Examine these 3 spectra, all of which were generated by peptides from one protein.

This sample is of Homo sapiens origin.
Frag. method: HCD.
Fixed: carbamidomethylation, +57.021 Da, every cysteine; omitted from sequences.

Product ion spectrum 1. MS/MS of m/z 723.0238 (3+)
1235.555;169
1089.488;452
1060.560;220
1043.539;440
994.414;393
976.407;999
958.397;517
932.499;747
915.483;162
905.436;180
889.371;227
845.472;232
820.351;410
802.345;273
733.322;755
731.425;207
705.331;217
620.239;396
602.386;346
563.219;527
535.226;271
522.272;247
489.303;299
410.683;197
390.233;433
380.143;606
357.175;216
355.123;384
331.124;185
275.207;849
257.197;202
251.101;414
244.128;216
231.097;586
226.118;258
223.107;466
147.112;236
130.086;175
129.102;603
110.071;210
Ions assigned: y1 at 147.11, y2 at 275.21, y3 at 390.23, y4 at 489.30, y5 at 602.39, y6 at 731.43, y7 at 845.47, y8 at 932.50, y9 at 1060.56, b3 at 355.12, b5 at 563.22, b6 at 620.24, b7 at 733.32, b8 at 820.35, b8^2 at 410.68, b10 at 994.41, b12 at 1235.56, y1-H2O at 129.10, y1-NH3 at 130.09, y2-H2O at 257.20, y8-NH3 at 915.48, y9-NH3 at 1043.54, y9-NH3^2 at 522.27, b8-H2O at 802.35, b9-H2O at 889.37, b10-H2O at 976.41, b11-H2O at 1089.49, a5 at 535.23, a7 at 705.33, DK internal at 244.13, SNE internal at 331.12, NEL internal at 357.18, immonium H at 110.07
Candidate: [Gln->pyro-Glu]-QENAHGLSSSLQSNELVDKK [firm]

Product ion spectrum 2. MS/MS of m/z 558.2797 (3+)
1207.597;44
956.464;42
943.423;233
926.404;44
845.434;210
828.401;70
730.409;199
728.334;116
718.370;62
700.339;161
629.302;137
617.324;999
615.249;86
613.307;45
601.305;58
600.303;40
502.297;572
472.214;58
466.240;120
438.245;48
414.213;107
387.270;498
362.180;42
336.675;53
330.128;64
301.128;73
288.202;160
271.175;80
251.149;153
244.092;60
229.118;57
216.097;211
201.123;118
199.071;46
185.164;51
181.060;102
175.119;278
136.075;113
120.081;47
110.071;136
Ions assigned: y1 at 175.12, y2 at 288.20, y3 at 387.27, y4 at 502.30, y5 at 617.32, y6 at 730.41, y7 at 845.43, y10 at 1207.60, b2 at 216.10, b4 at 466.24, b5 at 629.30, b6 at 700.34, b7 at 828.40, b8 at 943.42, b8^2 at 472.21, y2-NH3 at 271.18, y5-NH3 at 600.30, y7-H2O^2 at 414.21, y8-NH3 at 956.46, b2-NH3 at 199.07, b8-NH3 at 926.40, a4 at 438.25, a5 at 601.31, DL-CO internal at 201.12, DL internal at 229.12, QD internal at 244.09, IH internal at 251.15, HY internal at 301.13, DDV internal at 330.13, immonium H at 110.07, immonium Y at 136.08
Candidate: SQIHYAQDLDDVIR [firm]

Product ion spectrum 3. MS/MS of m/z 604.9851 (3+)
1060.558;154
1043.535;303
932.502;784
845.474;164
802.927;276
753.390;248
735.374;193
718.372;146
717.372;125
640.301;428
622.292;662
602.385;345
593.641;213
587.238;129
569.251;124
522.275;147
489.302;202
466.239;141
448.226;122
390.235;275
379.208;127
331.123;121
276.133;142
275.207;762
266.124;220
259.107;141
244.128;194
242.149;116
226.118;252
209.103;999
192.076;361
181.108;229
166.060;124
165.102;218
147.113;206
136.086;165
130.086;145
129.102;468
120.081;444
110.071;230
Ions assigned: y1 at 147.11, y2 at 275.21, y3 at 390.24, y4 at 489.30, y5 at 602.39, y7 at 845.47, y8 at 932.50, y9 at 1060.56, y15^2 at 802.93, b2 at 209.10, b3 at 266.12, b4 at 379.21, b5 at 466.24, b7 at 640.30, b8 at 753.39, y1-H2O at 129.10, y1-NH3 at 130.09, y9-NH3 at 1043.54, y9-NH3^2 at 522.28, b5-H2O at 448.23, b7-H2O at 622.29, b8-H2O at 735.37, a2 at 181.11, LQ internal at 242.15, DK internal at 244.13, SNE internal at 331.12, immonium H at 110.07
Candidate: AHGLSSSLQSNELVDKK [firm]

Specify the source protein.
Zinc finger CCHC domain-containing protein 7 (ZCCHC7, Q8N3Z6).

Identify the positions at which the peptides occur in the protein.
SQIHYAQDLDDVIR (37-50), QENAHGLSSSLQSNELVDKK (113-132), AHGLSSSLQSNELVDKK (116-132).

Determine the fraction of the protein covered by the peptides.
They cover 34 of 543 residues (6%).